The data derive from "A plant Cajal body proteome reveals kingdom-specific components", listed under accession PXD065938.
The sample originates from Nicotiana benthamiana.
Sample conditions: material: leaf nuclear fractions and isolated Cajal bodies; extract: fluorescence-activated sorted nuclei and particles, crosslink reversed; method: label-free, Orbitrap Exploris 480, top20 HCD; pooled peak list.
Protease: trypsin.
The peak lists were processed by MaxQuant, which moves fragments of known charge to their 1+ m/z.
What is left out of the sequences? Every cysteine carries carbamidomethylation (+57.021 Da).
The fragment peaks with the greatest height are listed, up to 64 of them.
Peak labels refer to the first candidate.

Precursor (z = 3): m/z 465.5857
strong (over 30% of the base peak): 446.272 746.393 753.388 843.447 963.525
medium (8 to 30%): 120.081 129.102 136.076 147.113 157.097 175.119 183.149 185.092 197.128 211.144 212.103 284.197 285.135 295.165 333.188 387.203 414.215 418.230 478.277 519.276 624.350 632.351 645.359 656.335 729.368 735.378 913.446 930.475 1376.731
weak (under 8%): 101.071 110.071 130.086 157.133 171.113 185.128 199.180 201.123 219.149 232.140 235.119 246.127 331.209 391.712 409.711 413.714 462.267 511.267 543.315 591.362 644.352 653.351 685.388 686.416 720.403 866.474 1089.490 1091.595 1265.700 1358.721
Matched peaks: 147.113 (y1); 418.230 (y4); 519.276 (y5); 656.335 (y6); 753.388 (y7); 866.474 (y8); 963.525 (y9); 129.102 (y1-18); 130.086 (y1-17); 735.378 (y7-18); 414.215 (b4-18); 511.267 (b5-18); 624.350 (b6-18); 101.071 (a1); 110.071 (imm(H)); 120.081 (imm(F))
Putative peptide: QGFVPLPHTPSSK (very strong, 99%)
Theoretical neutral mass: 1393.7354 Da